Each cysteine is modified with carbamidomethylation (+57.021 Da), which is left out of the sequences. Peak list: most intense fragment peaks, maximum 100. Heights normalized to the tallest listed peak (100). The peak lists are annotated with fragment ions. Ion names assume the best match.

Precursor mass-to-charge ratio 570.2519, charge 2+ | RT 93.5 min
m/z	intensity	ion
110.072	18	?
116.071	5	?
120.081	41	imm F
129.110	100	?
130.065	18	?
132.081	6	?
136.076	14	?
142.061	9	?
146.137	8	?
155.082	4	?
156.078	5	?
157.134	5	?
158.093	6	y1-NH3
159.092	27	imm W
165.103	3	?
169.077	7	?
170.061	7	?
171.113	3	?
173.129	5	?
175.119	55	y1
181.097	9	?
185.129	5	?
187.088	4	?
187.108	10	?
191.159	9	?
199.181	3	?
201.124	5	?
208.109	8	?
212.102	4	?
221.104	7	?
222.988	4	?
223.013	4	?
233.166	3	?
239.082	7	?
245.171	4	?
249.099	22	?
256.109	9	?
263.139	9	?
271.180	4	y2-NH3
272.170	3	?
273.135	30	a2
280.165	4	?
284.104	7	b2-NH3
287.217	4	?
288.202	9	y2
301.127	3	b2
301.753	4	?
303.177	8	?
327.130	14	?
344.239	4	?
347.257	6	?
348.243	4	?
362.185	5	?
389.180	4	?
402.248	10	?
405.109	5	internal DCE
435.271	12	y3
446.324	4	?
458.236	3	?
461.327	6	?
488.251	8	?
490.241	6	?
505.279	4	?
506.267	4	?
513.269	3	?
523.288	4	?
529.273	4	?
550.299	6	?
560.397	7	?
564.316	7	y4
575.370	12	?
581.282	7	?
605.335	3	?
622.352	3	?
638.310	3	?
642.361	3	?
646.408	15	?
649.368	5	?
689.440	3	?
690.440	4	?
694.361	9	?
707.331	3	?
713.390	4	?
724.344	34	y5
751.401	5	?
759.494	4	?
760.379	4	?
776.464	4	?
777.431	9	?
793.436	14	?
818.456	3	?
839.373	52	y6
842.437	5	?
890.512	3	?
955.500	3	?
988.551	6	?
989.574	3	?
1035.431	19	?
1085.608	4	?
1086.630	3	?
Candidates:
* NWDCEFIR, secure, 99%
Chemical formula: C50H70N14O15S; Monoisotopic mass: 1138.4866 Da; Mass error: +2.3 ppm; Share of listed intensity explained: 31%; Bonds covered: 6 of 7; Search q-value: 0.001; Species: Homo sapiens; Measured neutral mass: 1138.489 Da; Specificity: one end was not made by the enzyme; Order not shown by the fragments: N1-W2

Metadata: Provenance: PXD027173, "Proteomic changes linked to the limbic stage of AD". Species sampled: Homo sapiens. Sample details: material: brain tissue, entorhinal cortex; clinical group: Alzheimer's disease (Braak stage III-IV); extract: NAS-d3 chemical acetylation, unenriched peptides (global proteome and acetylome). For digestion, trypsin was used. Fragmentation was carried out by HCD, with Q Exactive HF as the instrument.